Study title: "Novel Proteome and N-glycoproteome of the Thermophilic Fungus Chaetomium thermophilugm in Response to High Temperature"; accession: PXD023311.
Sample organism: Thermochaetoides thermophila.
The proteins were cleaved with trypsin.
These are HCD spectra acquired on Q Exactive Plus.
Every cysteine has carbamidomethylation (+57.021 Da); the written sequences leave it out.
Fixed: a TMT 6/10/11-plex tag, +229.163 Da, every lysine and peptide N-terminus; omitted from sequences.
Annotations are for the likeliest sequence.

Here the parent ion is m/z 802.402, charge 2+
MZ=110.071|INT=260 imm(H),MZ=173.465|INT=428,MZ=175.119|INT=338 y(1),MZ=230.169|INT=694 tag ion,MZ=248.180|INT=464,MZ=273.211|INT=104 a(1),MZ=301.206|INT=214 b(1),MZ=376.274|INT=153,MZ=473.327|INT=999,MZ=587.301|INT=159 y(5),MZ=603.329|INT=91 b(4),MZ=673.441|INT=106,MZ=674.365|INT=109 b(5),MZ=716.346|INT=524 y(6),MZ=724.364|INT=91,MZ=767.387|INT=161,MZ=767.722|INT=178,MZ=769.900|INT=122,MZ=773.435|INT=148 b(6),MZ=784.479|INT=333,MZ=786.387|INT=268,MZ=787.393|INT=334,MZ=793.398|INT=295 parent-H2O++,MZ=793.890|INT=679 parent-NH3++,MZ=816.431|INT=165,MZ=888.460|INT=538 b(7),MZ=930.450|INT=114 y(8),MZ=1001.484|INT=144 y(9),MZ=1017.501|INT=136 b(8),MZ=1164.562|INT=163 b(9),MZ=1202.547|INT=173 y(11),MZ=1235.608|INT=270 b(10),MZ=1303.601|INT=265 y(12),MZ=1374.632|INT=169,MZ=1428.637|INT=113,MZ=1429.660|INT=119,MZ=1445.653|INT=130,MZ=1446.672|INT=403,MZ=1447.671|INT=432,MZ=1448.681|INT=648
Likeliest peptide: ATSNAVDEFAHGR (secure, 99%)
Modifications: only the fixed ones
Molecular formula: C65[13C]4H107N20[15N]O23
Calculated monoisotopic mass: 1602.7953 Da
Bonds covered: 10 of 12
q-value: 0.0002
Species: Chaetomium thermophilum
Residues whose order the peaks leave open: S3-N4, H11-G12